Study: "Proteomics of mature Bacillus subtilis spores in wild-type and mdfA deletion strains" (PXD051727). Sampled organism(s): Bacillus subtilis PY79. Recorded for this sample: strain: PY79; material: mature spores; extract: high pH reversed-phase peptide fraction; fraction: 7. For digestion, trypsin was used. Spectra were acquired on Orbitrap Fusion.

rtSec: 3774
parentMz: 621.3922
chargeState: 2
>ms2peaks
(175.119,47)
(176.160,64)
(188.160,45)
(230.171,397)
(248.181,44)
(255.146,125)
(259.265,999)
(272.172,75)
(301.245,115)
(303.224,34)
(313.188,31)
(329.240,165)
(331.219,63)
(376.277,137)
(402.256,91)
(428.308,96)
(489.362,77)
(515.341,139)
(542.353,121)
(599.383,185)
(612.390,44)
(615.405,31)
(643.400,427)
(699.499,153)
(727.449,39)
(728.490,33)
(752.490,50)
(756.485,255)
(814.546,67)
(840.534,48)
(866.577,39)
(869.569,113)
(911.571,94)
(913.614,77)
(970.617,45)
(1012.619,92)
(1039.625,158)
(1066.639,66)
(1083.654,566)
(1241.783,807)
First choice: [TMT6plex]-TALQILTPR
Match probability: 99%
Modifications: a TMT 6/10/11-plex tag on the N-terminus | Elemental formula: C53[13C]4H101N14[15N]O15 | Precursor error: -0.6 ppm | Organism: Bacillus subtilis | Precursor neutral mass: 1240.770 Da
Peak assignments: 175.119: y1 | 230.171: whole tag | 255.146: y2-NH3 | 272.172: y2 | 303.224: a1 | 313.188: ALQ internal | 331.219: b1 | 402.256: b2 | 515.341: b3 | 612.390: parent-H2O²⁺ | 615.405: a4 | 643.400: b4 | 727.449: y6 | 728.490: a5 | 756.485: b5 | 840.534: y7 | 869.569: b6 | 911.571: y8 | 970.617: b7 | 1241.783: parent